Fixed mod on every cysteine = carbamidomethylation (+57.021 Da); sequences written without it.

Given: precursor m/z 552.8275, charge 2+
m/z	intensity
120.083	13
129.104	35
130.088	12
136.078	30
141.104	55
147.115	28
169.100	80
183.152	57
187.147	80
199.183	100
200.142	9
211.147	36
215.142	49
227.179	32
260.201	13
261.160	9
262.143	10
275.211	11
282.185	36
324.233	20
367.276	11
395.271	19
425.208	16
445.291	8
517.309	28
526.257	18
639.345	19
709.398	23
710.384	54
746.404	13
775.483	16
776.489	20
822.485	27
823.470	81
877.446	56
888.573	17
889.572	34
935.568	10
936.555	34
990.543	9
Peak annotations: y1 147.115, y2 262.143, y3 425.208, y4 526.257, y5 639.345, y6 710.384, y7 823.470, y8 936.555, y9(2+) 517.309, b2 169.100, b3 282.185, b4 395.271, y1-H2O 129.104, y1-NH3 130.088, a2 141.104, a4 367.276, internal PI-CO 183.152, internal LT-CO 187.147, internal IL-CO 199.183, internal PI 211.147, internal LT 215.142, internal IL 227.179, internal PIL 324.233, Y immonium 136.078
Rank 1: APILALTYN(+0.98)K
Reliability: 98%
PTMs: deamidation on N9
Formula: C52H85N11O15
Precursor mass error: +16.1 ppm
Explained intensity: 77%
Cleavages seen: 9 of 9
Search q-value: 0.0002
Source protein: Pyruvate kinase (pyk, A0A1D2LXA8)
Residues: 396-405
Stretches of unproven order: none

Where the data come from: Recorded for this sample: material: bacterial cells; medium: meat simulation medium; time: exponential growth phase. The digest was prepared with trypsin. Spectra were recorded on Q Exactive HF-X using HCD fragmentation.